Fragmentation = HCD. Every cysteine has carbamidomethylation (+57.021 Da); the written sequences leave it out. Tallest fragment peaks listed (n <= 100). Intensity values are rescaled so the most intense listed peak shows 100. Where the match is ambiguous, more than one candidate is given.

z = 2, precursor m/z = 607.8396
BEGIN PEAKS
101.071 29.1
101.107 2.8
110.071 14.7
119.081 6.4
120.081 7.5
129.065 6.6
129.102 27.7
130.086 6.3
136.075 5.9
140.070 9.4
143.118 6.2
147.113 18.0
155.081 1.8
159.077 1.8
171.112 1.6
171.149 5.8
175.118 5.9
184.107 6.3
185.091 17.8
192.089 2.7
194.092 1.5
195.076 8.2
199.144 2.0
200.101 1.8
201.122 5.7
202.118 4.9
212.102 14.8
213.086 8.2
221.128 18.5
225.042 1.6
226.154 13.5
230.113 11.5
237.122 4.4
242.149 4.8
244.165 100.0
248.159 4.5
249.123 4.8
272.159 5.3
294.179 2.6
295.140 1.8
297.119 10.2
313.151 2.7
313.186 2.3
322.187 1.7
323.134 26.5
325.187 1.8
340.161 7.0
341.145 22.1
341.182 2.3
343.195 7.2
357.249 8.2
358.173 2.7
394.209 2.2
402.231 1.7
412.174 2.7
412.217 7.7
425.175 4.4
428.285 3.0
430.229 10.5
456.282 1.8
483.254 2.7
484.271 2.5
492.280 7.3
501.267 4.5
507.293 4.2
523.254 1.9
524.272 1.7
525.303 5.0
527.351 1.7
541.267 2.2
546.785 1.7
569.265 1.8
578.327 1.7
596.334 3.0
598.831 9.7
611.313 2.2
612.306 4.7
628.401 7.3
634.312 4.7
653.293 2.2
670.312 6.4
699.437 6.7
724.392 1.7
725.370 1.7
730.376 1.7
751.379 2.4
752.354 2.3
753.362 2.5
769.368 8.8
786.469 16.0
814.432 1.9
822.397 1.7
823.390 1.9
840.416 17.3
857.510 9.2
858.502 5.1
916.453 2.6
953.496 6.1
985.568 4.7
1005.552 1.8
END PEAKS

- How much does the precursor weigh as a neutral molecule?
  1213.665 Da. Working: subtract the proton mass 1.00728 from the m/z, then multiply by 2.

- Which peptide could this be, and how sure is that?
  1. QTQASATVAIPK (high, 99%)

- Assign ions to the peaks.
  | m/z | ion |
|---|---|
| 101.071 | a1 |
| 101.107 | imm. K |
| 129.102 | y1-H2O |
| 130.086 | y1-NH3 |
| 143.118 | internal-VA-CO |
| 147.113 | y1 |
| 159.077 | internal-AS |
| 171.112 | internal-VA |
| 200.101 | internal-QA |
| 201.122 | internal-TV |
| 202.118 | a2 |
| 212.102 | b2-H2O |
| 213.086 | b2-NH3 |
| 226.154 | y2-H2O |
| 230.113 | b2 |
| 244.165 | y2 |
| 272.159 | internal-ATV |
| 340.161 | b3-H2O |
| 341.145 | b3-NH3 |
| 343.195 | internal-ATVA |
| 357.249 | y3 |
| 358.173 | b3 |
| 428.285 | y4 |
| 527.351 | y5 |
| 569.265 | b6-H2O |
| 598.831 | precursor-H2O(2+) |
| 628.401 | y6 |
| 670.312 | b7-H2O |
| 699.437 | y7 |
| 786.469 | y8 |
| 840.416 | b9-H2O |
| 857.510 | y9 |
| 953.496 | b10-H2O |
| 985.568 | y10 |